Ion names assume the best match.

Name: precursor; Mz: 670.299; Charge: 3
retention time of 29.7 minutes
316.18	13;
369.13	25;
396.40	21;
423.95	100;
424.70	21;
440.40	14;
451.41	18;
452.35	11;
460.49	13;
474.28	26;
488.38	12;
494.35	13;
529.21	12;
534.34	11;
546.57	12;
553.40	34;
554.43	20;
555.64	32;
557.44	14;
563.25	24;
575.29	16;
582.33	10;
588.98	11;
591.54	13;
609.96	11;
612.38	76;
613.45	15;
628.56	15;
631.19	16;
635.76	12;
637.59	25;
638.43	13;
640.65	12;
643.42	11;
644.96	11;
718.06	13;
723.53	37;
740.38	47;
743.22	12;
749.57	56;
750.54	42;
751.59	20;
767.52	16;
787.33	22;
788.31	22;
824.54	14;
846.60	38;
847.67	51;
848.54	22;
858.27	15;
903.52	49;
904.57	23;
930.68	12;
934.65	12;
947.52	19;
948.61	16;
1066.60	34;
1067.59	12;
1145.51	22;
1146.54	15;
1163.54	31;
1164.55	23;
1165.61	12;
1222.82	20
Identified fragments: 369.13 = y3+, 440.40 = y4+, 553.40 = y5+, 749.57 = y7+, 846.60 = y8+, 423.95 = y8++, 1222.82 = y11+, 718.06 = y13++, 488.38 = b4+, 575.29 = b5+, 787.33 = b7+, 947.52 = b8+, 1163.54 = b10+, 582.33 = b10++, 1145.51 = b10-H2O+, 1146.54 = b10-H2O+ iso1, 1164.55 = b10+ iso1
What it could be: {"TPEC(cam)SPDC(cam)ESPPVIAHGR": "99%"}
Modifications: carbamidomethylation on C4 and carbamidomethylation on C8 | Formula: C82H129N25O30S2 | Protein match: Complement component 4 binding protein alpha (C4BPA, A0AC11EDG7) | Organism: Ovis aries | Observed mass: 2007.875 Da

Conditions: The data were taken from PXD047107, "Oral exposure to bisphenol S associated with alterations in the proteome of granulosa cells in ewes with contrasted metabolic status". The sample derives from Ovis aries. Conditions of this sample: strain: Ile-de-France; material: granulosa cells from preovulatory follicles; fraction: gel band 1. The protein sample was treated with trypsin for digestion. Data were collected on LTQ Orbitrap Velos. Fragment tolerance: 0.5 m/z.